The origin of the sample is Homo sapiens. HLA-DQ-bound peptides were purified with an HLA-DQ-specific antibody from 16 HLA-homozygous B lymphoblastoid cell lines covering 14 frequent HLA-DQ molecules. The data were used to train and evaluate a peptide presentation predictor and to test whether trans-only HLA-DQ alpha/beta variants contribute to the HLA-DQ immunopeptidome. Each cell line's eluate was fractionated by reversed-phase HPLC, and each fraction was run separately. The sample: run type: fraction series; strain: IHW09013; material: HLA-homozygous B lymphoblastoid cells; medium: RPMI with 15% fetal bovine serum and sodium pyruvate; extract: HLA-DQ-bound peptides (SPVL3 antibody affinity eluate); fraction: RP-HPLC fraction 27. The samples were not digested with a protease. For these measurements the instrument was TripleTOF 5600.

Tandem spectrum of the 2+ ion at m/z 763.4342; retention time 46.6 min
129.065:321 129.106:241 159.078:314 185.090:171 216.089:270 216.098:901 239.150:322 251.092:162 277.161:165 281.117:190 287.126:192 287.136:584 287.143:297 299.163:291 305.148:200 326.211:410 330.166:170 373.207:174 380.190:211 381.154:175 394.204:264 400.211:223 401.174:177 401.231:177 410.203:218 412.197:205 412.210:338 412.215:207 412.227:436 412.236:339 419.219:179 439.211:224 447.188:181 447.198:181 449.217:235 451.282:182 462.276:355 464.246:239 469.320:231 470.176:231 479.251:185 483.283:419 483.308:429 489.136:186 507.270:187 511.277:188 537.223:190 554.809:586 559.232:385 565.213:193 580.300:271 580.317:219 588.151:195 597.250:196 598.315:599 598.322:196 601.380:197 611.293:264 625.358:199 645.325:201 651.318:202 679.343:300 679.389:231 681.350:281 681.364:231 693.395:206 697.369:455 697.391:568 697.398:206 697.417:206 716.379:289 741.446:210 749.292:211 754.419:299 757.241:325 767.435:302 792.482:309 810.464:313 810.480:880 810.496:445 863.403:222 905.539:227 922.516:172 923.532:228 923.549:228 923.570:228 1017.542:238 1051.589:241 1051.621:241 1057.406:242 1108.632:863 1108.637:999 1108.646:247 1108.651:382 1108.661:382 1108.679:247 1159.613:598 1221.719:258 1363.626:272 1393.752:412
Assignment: VPGSVASVLLQGLAGGT
Posterior probability: 0.95
Competing matches: none
Chemical formula: C67H116N18O22 | Calculated monoisotopic mass: 1524.8512 Da | Error: +1.8 ppm | Share of listed intensity explained: 24% | Bonds covered: 8 of 16 | Organism: Homo sapiens | Observed mass: 1524.854 Da | Residues whose order the peaks leave open: V1-A6, A14-T17
Fragment annotation:
159.078,y2-18
216.098,y3-18
287.136,y4-18
305.148,y4
400.211,y5-18
412.215,int(PGSVA)
511.277,b6
580.317,b7-18
598.322,b7
679.389,b8-18
697.391,b8
716.379,y8
754.419,p-18(2+)
792.482,b9-18
810.464,b9
905.539,b10-18
923.549,b10
1051.621,b11
1108.637,b12
1221.719,b13